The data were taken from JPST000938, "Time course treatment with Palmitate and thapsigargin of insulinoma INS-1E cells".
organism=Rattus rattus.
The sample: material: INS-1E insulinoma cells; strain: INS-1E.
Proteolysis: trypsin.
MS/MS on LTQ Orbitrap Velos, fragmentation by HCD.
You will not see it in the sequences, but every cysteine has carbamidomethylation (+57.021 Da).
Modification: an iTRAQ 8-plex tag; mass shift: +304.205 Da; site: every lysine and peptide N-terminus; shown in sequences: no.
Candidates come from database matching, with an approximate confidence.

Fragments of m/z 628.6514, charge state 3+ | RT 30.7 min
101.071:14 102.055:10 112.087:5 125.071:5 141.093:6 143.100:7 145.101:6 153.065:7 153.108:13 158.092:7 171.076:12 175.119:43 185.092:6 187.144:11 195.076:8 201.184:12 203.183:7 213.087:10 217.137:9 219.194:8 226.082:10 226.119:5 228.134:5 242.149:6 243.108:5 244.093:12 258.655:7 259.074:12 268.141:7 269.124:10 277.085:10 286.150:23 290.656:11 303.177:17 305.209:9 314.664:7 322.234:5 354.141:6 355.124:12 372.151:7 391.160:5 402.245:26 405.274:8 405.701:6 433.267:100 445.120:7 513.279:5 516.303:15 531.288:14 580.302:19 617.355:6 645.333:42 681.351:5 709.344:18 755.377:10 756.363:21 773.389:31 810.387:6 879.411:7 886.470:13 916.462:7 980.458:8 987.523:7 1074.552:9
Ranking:
1) QM(+15.99)ETSTLQNEVQR, probability 0.99
Mods: oxidation on M2
Chemical formula: C69[13C]7H130N23[15N]O29S
Calculated mass: 1882.9361 Da
Explained intensity: 72%
Residues whose order the peaks leave open: none
Fragment annotation:
Imm-Q	101.071
Imm-E	102.055
Imm-R-17	112.087
y1-17	158.092
y1	175.119
int. NE-18	226.082
int. VQ	228.134
int. LQ	242.149
int. QN	243.108
int. NE	244.093
int. M(+15.99)E-18	259.074
int. M(+15.99)E	277.085
y2-17	286.150
y2	303.177
intact tag	305.209
int. QNE-18	354.141
int. QNE	372.151
y3	402.245
a1	405.274
b1	433.267
y4-18	513.279
b2-64	516.303
y4	531.288
b2	580.302
y5	645.333
a3	681.351
b3	709.344
y6-18	755.377
y6-17	756.363
y6	773.389
b4	810.387
b5-18	879.411
y7	886.470
b6-18	980.458
y8	987.523
y9	1074.552